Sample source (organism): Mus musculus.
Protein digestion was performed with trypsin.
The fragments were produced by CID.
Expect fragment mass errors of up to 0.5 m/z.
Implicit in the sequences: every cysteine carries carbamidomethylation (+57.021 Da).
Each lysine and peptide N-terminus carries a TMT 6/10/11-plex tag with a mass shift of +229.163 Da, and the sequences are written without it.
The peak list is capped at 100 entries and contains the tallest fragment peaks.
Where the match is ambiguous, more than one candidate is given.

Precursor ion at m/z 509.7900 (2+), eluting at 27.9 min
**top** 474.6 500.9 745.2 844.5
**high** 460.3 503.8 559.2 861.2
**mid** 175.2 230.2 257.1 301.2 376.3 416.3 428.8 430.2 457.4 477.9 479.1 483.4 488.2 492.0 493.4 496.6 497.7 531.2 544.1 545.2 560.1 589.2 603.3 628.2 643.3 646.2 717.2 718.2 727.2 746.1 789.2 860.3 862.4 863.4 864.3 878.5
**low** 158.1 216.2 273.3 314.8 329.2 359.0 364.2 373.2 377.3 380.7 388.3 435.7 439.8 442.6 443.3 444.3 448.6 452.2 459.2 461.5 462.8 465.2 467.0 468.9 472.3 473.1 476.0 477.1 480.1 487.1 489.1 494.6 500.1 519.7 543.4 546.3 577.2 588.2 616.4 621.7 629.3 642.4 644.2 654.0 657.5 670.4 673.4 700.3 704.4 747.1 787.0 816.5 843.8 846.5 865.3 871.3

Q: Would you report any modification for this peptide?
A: No, none.

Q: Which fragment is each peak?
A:
  175.2 y1 +R
  373.2 y3 +VV
  460.3 y4 +S
  589.2 y5 +E
  718.2 y6 +E
  301.2 b1 +A
  430.2 b2 +E
  559.2 b3 +E
  646.2 b4 +S
  745.2 b5 +V
  844.5 b6 +V
  257.1 y2-NH3
  700.3 y6-H2O
  628.2 b4-H2O
  727.2 b5-H2O
  531.2 a3
  500.9 parent-H2O 2+
  560.1 b3 isotope
  629.3 b4-H2O isotope
  746.1 b5 isotope

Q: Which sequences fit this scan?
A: AEESVVR (0.99)

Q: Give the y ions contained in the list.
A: y1, y3, y4, y5 and y6.